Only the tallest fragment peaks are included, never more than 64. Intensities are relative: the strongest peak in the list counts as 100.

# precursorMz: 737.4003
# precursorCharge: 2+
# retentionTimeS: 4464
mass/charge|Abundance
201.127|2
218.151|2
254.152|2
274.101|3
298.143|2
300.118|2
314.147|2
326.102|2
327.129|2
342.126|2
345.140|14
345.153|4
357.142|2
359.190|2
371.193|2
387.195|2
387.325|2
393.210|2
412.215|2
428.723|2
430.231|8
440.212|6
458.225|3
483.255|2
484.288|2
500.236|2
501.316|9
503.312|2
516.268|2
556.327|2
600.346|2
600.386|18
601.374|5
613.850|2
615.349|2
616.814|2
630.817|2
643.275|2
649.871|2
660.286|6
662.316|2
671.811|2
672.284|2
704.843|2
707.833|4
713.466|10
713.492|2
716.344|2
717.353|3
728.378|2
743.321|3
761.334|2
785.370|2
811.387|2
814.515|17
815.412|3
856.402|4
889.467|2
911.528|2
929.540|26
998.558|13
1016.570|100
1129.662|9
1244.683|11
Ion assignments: 501.32 is y4 | 600.39 is y5 +V | 713.47 is y6 +I | 814.52 is y7 +T | 929.54 is y8 +D | 1016.57 is y9 +S | 1129.66 is y10 +I | 1244.68 is y11 +D | 345.14 is b4 | 458.23 is b5 +I | 660.29 is b7 +SD | 761.33 is b8 +T | 484.29 is y4-NH3 | 911.53 is y8-H2O | 998.56 is y9-H2O | 556.33 is y10-H2O(2+) | 613.85 is y11-H2O(2+) | 327.13 is b4-H2O | 440.21 is b5-H2O | 743.32 is b8-H2O | 856.40 is b9-H2O | 430.23 is a5 | 274.10 is int. SAD
Peptide: ASADISDTIVNIVR (almost certain)
Chemical formula: C62H108N18O23 | Monoisotopic mass: 1472.7835 Da | Mass error: +1.7 ppm | Matched intensity: 76% | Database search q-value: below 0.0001 | Protein match: Vitellogenin 3, phosvitinless (vtg3, A0A8D0AVN1) | Protein positions: 121-134 | Precursor neutral mass: 1472.786 Da

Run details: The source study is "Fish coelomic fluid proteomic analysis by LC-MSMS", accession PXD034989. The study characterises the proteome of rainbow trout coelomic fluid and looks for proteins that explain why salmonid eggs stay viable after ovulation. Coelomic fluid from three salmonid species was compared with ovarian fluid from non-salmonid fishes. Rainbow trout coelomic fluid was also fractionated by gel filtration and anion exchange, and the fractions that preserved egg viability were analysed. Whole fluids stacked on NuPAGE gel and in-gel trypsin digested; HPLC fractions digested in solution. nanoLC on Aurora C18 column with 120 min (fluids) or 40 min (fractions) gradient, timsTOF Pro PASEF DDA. Peptides were produced with trypsin as the protease. Tandem mass spectra were obtained on timsTOF Pro.